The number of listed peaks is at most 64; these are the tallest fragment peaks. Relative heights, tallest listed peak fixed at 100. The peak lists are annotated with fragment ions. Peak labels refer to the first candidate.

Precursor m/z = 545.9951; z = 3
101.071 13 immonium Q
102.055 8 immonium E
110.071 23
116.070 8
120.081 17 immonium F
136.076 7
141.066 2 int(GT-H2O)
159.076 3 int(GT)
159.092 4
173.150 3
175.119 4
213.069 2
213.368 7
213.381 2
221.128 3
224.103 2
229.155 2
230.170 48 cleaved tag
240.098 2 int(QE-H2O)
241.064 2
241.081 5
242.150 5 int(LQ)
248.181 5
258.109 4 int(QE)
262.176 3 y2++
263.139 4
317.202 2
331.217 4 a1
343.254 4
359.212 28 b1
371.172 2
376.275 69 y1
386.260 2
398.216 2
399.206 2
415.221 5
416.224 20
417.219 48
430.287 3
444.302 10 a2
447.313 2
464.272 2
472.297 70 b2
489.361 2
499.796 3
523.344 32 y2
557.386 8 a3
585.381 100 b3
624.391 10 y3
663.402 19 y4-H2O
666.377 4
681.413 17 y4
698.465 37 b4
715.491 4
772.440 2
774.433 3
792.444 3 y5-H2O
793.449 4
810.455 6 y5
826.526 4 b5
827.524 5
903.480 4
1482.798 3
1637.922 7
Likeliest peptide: [TMT6plex]-ELILQEGTFK[TMT6plex]
Confidence: 0.99
Modified residues: a TMT 6/10/11-plex tag on the N-terminus and a TMT 6/10/11-plex tag on K10 | Share of listed intensity explained: 70% | Neutral mass: 1634.963 Da | Peptide ends: one end was not made by the enzyme | Residues whose order the peaks leave open: none

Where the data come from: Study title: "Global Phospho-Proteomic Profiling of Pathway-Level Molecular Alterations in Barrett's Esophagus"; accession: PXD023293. Taxon: Homo sapiens. Proteins were proteolysed with trypsin. These spectra were measured on Q Exactive HF-X. Note that fragments of known charge are reported as if singly charged.